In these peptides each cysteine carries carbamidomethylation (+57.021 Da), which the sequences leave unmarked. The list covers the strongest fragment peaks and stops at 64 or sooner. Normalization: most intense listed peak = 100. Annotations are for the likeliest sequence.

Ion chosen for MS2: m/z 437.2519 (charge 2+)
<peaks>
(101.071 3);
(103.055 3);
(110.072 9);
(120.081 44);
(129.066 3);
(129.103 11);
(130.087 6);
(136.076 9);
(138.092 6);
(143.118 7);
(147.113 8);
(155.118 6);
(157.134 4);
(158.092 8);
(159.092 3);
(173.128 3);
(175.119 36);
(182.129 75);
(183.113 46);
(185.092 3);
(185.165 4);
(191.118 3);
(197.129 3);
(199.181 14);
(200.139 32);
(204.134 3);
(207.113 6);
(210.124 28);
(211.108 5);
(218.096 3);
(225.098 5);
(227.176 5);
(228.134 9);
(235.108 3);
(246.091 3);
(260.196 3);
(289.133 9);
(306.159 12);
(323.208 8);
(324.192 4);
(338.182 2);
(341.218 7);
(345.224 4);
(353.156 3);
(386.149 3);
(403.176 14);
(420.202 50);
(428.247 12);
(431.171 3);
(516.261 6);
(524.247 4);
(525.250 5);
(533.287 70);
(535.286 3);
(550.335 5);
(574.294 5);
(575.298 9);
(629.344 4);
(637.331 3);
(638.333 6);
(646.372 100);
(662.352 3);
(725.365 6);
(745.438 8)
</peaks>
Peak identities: 101.071 is a1; 158.092 is y1-NH3; 175.119 is y1; 199.181 is internal LL-CO; 200.139 is a2; 210.124 is b2-H2O; 211.108 is b2-NH3; 218.096 is internal NM-CO; 227.176 is internal LL; 228.134 is b2; 246.091 is internal NM; 289.133 is y2-NH3; 306.159 is y2; 323.208 is b3-H2O; 324.192 is b3-NH3; 341.218 is b3; 403.176 is y3-NH3; 420.202 is y3; 428.247 is precursor-H2O²⁺; 516.261 is y4-NH3; 533.287 is y4; 550.335 is b5-H2O; 629.344 is y5-NH3; 646.372 is y5; 745.438 is y6
What it could be:
* QVLLNMR (very high, 99%)
Calculated mass: 872.4902 Da; Precursor error: -1.1 ppm; Intensity explained: 58%; Bonds covered: 6 of 6; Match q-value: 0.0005; Protein: Tyrosine-protein phosphatase non-receptor type 2 (PTPN2, P17706)

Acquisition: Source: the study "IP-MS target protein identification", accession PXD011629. Antibody cross-linked to CNBr-activated Sepharose 4B, pull-down from membrane or nuclear extracts; target band excised from Coomassie-stained SDS-PAGE, in-gel digested; LC-MS/MS on Q Exactive or LTQ Orbitrap Velos. The protease here was trypsin. How were the ions fragmented? By HCD.